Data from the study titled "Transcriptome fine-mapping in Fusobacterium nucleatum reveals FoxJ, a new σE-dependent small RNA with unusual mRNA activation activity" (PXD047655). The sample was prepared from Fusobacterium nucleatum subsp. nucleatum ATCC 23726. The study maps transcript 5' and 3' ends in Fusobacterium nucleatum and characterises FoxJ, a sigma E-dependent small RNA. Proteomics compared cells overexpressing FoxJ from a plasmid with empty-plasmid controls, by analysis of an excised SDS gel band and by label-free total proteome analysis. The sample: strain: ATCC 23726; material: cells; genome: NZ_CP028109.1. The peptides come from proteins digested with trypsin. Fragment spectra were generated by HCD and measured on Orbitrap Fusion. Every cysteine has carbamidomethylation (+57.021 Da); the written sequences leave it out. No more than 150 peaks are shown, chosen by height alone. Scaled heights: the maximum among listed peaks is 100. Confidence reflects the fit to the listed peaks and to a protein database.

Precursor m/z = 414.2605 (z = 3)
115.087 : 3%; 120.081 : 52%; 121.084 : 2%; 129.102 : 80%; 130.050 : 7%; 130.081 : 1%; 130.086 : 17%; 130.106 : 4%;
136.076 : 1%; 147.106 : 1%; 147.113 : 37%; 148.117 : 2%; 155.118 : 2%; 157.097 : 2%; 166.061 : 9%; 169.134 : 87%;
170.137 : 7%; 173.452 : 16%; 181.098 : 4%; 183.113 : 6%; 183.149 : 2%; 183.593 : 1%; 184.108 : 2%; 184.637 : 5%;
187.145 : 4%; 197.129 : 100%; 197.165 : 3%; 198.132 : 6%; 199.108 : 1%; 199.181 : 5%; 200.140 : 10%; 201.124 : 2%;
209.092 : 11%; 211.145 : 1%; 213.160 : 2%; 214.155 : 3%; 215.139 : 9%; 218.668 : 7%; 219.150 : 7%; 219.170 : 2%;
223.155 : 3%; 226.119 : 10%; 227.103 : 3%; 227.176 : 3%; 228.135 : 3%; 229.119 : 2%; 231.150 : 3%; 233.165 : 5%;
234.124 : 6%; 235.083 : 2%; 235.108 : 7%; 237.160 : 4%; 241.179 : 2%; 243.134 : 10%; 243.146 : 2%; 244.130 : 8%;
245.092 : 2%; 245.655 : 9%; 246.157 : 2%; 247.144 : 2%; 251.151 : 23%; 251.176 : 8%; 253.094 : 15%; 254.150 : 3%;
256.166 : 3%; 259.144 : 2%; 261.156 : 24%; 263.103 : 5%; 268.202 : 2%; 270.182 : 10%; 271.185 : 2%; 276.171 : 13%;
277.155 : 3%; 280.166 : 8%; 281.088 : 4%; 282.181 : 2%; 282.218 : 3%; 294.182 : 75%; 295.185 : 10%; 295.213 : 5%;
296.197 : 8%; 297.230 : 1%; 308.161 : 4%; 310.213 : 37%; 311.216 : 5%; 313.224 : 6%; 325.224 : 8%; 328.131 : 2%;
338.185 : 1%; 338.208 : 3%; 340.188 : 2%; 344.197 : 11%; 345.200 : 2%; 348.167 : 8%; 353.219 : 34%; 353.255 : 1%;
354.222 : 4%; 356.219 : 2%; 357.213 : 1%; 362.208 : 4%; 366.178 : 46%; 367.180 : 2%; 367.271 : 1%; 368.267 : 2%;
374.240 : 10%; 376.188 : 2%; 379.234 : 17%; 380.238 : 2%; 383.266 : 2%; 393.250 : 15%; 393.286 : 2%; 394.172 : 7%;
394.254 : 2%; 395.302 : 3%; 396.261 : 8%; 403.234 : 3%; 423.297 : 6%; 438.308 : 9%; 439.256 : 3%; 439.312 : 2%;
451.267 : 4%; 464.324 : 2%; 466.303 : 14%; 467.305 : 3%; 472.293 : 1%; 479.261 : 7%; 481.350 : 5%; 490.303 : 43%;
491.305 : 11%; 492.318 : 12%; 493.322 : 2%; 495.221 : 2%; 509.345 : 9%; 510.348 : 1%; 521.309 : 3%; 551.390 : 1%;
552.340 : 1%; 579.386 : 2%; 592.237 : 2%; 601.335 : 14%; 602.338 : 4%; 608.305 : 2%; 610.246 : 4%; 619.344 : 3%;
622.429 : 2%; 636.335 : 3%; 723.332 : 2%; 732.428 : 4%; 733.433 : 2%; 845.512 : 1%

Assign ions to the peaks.
147.113 (y1 +K) | 294.182 (y2 +F) | 393.250 (y3 +V) | 197.129 (y3++) | 490.303 (y4 +P) | 245.655 (y4++) | 619.344 (y5 +E) | 732.428 (y6 +L) | 845.512 (y7 +I) | 200.140 (b2 +AK) | 396.261 (b4 +PV) | 509.345 (b5 +I) | 622.429 (b6 +L) | 129.102 (y1-H2O) | 130.086 (y1-NH3) | 276.171 (y2-H2O) | 277.155 (y2-NH3) | 472.293 (y4-H2O) | 601.335 (y5-H2O) | 183.113 (b2-NH3) | 280.166 (b3-NH3) | 379.234 (b4-NH3) | 492.318 (b5-NH3) | 368.267 (a4) | 481.350 (a5) | 310.213 (PVI internal) | 325.224 (KPV internal) | 338.208 (ILE-H2O internal) | 340.188 (LEP internal) | 344.197 (PVF internal) | 356.219 (ILE internal) | 423.297 (PVIL internal) | 438.308 (KPVI internal) | 439.256 (LEPV internal) | 552.340 (PVILE internal) | 120.081 (immonium F) | 121.084 (immonium F M+1) | 148.117 (y1 M+1) | 246.157 (y4++ M+1) | 295.185 (y2 M+1) | 311.216 (PVI internal M+1) | 345.200 (PVF internal M+1) | 380.238 (b4-NH3 M+1) | 394.254 (y3 M+1) | 439.312 (KPVI internal M+1) | 491.305 (y4 M+1) | 493.322 (b5-NH3 M+1) | 510.348 (b5 M+1) | 602.338 (y5-H2O M+1) | 733.433 (y6 M+1)

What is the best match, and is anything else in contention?
AKPVILEPVFK
Conf.: 0.99
Probably mixed in: IHDLEDFINK (3+), giving 251.151 (b2) | 261.156 (y2) | 366.178 (b3) | 374.240 (y3) | 479.261 (b4) | 521.309 (y4) | 608.305 (b5) | 636.335 (y5) | 723.332 (b6)